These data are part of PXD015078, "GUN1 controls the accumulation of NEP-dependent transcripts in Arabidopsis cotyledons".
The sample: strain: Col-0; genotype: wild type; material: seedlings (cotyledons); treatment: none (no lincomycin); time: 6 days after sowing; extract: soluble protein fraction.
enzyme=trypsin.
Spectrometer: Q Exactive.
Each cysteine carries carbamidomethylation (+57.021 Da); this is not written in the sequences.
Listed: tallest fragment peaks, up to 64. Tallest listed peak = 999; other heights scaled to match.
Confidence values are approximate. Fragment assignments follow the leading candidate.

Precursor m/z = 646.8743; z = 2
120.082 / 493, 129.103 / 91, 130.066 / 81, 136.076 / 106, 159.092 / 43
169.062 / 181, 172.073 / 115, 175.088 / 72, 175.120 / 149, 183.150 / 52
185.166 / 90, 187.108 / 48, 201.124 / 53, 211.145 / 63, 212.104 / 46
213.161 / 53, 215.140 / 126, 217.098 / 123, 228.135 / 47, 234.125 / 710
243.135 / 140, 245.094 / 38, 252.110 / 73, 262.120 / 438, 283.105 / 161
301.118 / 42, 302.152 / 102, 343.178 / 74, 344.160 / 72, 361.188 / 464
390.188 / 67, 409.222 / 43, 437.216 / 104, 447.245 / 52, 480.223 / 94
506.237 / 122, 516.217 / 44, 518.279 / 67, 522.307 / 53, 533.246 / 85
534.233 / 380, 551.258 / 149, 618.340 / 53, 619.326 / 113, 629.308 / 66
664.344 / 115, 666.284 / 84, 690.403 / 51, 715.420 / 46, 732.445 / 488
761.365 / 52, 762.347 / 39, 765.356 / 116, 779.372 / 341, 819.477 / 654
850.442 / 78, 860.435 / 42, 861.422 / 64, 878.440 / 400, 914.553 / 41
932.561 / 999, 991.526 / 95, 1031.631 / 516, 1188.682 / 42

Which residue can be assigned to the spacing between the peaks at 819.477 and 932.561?
The spacing of 113.084 matches leucine or isoleucine (L/I), whose residue mass is 113.084.

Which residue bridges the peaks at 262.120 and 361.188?
The peaks are 99.068 apart, matching valine (V) with residue mass 99.068.

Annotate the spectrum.
175.120 = y1 +R, 522.307 = y4 +FSL, 732.445 = y6 +PL, 819.477 = y7 +S, 932.561 = y8 +L, 1031.631 = y9 +V, 262.120 = b2 +NF, 361.188 = b3 +V, 715.420 = y6-NH3, 914.553 = y8-H2O, 245.094 = b2-NH3, 343.178 = b3-H2O, 344.160 = b3-NH3, 234.125 = a2, 183.150 = internal PL-CO, 185.166 = internal VL-CO, 201.124 = internal LS, 211.145 = internal PL, 213.161 = internal VL, 120.082 = imm. F

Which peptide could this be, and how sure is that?
NFVLSPLFSLR, 0.99

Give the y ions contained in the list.
y1, y4, y6, y7, y8 and y9.